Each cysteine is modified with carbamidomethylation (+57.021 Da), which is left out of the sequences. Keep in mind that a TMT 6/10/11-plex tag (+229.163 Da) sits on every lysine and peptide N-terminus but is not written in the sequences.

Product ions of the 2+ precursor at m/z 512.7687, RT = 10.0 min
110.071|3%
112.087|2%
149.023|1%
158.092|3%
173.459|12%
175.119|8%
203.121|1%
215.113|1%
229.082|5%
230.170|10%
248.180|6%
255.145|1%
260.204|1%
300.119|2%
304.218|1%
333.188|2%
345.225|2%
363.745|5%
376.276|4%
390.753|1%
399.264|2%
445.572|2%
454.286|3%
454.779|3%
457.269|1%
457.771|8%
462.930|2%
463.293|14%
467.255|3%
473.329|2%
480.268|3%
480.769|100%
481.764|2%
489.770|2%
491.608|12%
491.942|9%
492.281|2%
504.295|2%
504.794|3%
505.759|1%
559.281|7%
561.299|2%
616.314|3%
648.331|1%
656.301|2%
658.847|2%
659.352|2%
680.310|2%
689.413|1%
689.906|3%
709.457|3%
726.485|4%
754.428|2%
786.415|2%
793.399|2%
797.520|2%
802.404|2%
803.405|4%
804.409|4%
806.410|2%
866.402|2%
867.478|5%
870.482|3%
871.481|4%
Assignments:
175.119 y1
345.225 y3
561.299 y5
648.331 y6
680.310 b4
793.399 b5
158.092 y1-NH3
215.113 y2-NH3
616.314 b4-CH4SO
786.415 b6-CH4SO
480.769 precursor-CH4SO 2+
112.087 imm R-NH3
230.170 tag ion
Putative peptide: M[Oxidation]SSEIGR
P(correct): 90%
Competing matches: nothing close
Modifications: oxidation on M1
Elemental formula: C38[13C]4H74N11[15N]O15S
Mass error: +0.6 ppm
Matched intensity: 44%
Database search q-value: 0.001
Protein match: 3'-5' RNA helicase YTHDC2 (YTHDC2, Q9H6S0)
Precursor neutral mass: 1023.523 Da

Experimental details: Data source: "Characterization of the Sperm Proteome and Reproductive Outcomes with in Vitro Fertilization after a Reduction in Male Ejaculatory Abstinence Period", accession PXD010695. Organism: Homo sapiens. Sample details: material: sperm from semen; clinical group: normal. The proteins were cleaved with trypsin. Fragmentation was carried out by HCD, with Orbitrap Fusion as the instrument.